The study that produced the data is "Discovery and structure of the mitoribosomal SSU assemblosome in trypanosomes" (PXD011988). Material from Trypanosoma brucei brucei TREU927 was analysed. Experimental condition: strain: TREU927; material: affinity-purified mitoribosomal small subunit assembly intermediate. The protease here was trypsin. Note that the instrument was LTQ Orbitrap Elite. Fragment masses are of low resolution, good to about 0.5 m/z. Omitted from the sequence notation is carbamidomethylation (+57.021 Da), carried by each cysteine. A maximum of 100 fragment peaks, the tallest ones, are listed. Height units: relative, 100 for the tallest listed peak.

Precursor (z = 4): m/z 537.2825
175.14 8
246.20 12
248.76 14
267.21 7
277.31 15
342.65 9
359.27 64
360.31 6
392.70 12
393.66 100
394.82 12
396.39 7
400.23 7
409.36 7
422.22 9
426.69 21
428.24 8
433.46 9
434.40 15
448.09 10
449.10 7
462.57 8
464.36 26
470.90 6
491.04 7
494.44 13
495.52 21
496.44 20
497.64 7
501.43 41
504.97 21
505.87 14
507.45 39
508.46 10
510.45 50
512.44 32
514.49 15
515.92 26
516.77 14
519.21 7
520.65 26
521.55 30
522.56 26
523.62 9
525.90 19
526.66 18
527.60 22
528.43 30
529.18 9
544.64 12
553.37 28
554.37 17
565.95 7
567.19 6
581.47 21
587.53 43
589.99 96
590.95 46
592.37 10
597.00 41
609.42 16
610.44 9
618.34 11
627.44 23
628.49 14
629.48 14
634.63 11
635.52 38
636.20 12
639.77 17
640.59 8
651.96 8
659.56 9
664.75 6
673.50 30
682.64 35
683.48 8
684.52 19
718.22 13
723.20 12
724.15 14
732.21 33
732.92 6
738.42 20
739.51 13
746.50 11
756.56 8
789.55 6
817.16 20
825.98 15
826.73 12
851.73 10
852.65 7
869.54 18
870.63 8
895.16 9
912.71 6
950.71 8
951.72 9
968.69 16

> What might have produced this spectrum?
EILRDELVHEEVMGHLAR 99%

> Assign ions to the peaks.
y1 at 175.14 | y2 at 246.20 | y3 at 359.27 | y6 at 684.52 | y8 at 912.71 | y9^2 at 521.55 | y10^2 at 589.99 | y10^3 at 393.66 | y13^3 at 507.45 | y16^3 at 635.52 | b4 at 512.44 | b5 at 627.44 | b6 at 756.56 | b7 at 869.54 | b8 at 968.69 | b11^2 at 682.64 | b12^2 at 732.21 | b14^2 at 825.98 | b15^3 at 597.00 | b6-18 at 738.42 | y5 or b9^2 at 553.37 | y3 isotope at 360.31 | b7 isotope at 870.63

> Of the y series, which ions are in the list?
y1, y2, y3, y6, y8, y9, y10, y13 and y16.

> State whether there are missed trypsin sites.
1 missed: after R4.

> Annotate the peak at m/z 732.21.
The peak at m/z 732.21 is the ion b12^2, which here means the first 12 residues (EILRDELVHEEV), charge 2+.

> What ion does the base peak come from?
m/z 393.66 is due to y10^3, that is, the last 10 residues (HEEVMGHLAR), charge 3+.